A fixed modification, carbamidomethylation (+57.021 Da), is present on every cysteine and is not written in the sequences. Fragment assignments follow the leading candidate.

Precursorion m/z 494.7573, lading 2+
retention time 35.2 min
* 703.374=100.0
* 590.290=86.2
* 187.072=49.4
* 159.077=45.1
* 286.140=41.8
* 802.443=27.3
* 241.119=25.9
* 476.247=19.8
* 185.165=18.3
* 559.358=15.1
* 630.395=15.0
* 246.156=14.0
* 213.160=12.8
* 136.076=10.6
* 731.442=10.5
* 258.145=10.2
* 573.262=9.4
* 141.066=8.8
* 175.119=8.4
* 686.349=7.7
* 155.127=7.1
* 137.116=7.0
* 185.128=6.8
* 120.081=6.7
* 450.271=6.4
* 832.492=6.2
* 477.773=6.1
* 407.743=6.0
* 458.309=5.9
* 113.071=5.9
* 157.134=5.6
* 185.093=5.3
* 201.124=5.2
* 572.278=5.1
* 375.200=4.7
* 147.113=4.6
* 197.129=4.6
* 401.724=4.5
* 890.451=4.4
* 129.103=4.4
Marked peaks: 175.119 [y1 +R] | 246.156 [y2 +A] | 375.200 [y3 +E] | 476.247 [y4 +T] | 590.290 [y5 +N] | 703.374 [y6 +L] | 802.443 [y7 +V] | 401.724 [y7++] | 187.072 [b2 +N(+0.98)A] | 286.140 [b3 +V] | 572.278 [y5-H2O] | 573.262 [y5-NH3] | 686.349 [y6-NH3] | 159.077 [a2] | 258.145 [a3] | 185.165 [int VL-CO] | 213.160 [int VL]
Peptide candidates:
  N(+0.98)AVLNTEAR, 99%
Modifications: deamidation on N1
Precursor mass error: +1.5 ppm
Matched intensity: 72%
Taxon: Homo sapiens
Residues whose order the peaks leave open: N1-A2

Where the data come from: The sample was sourced from Homo sapiens. Enzyme used for proteolysis: trypsin. The method of fragmentation was HCD.